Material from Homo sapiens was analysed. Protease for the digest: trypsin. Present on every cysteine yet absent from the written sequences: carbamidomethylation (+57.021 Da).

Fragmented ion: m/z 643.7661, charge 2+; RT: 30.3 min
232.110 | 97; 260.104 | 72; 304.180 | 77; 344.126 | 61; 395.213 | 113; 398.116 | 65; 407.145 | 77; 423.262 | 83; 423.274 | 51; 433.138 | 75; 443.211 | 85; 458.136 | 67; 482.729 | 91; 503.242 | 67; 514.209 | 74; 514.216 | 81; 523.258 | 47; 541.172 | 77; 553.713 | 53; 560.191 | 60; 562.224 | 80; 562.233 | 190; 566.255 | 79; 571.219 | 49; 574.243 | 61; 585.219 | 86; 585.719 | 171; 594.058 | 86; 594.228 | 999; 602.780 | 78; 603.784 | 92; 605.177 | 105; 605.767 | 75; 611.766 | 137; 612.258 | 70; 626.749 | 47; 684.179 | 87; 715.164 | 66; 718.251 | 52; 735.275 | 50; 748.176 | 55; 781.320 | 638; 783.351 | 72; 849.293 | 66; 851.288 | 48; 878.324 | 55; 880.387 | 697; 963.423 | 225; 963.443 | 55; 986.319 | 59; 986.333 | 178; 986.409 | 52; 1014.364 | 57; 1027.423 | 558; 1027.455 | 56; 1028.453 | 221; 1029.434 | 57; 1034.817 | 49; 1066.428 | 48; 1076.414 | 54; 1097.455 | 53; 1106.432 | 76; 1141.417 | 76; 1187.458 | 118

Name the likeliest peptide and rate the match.
VCM[+15.9949]VY[+79.9663]DLYK (confidence 90%); VCM[+15.9949]VYDLY[+79.9663]K (confidence 5%)

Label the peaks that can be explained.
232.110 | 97 [a(2)]; 260.104 | 72 [b(2)]; 304.180 | 77 [?]; 344.126 | 61 [?]; 395.213 | 113 [?]; 398.116 | 65 [?]; 407.145 | 77 [b(3)]; 423.262 | 83 [y(3)]; 423.274 | 51 [?]; 433.138 | 75 [?]; 443.211 | 85 [?]; 458.136 | 67 [VY[+79.9663]D internal]; 482.729 | 91 [?]; 503.242 | 67 [?]; 514.209 | 74 [?]; 514.216 | 81 [y(7)²⁺]; 523.258 | 47 [?]; 541.172 | 77 [?]; 553.713 | 53 [?]; 560.191 | 60 [?]; 562.224 | 80 [?]; 562.233 | 190 [y(8)-CH4SO²⁺]; 566.255 | 79 [?]; 571.219 | 49 [VY[+79.9663]DL internal]; 574.243 | 61 [?]; 585.219 | 86 [y(8)-H2O²⁺]; 585.719 | 171 [y(8)-NH3²⁺]; 594.058 | 86 [?]; 594.228 | 999 [y(8)²⁺]; 602.780 | 78 [?]; 603.784 | 92 [?]; 605.177 | 105 [?]; 605.767 | 75 [?]; 611.766 | 137 [parent-CH4SO²⁺]; 612.258 | 70 [?]; 626.749 | 47 [?]; 684.179 | 87 [?]; 715.164 | 66 [?]; 718.251 | 52 [?]; 735.275 | 50 [?]; 748.176 | 55 [?]; 781.320 | 638 [y(5)]; 783.351 | 72 [?]; 849.293 | 66 [?]; 851.288 | 48 [?]; 878.324 | 55 [?]; 880.387 | 697 [y(6)]; 963.423 | 225 [y(7)-CH4SO]; 963.443 | 55 [?]; 986.319 | 59 [?]; 986.333 | 178 [?]; 986.409 | 52 [?]; 1014.364 | 57 [?]; 1027.423 | 558 [y(7)]; 1027.455 | 56 [?]; 1028.453 | 221 [?]; 1029.434 | 57 [?]; 1034.817 | 49 [?]; 1066.428 | 48 [?]; 1076.414 | 54 [b(8)-CH4SO]; 1097.455 | 53 [?]; 1106.432 | 76 [?]; 1141.417 | 76 [?]; 1187.458 | 118 [y(8)]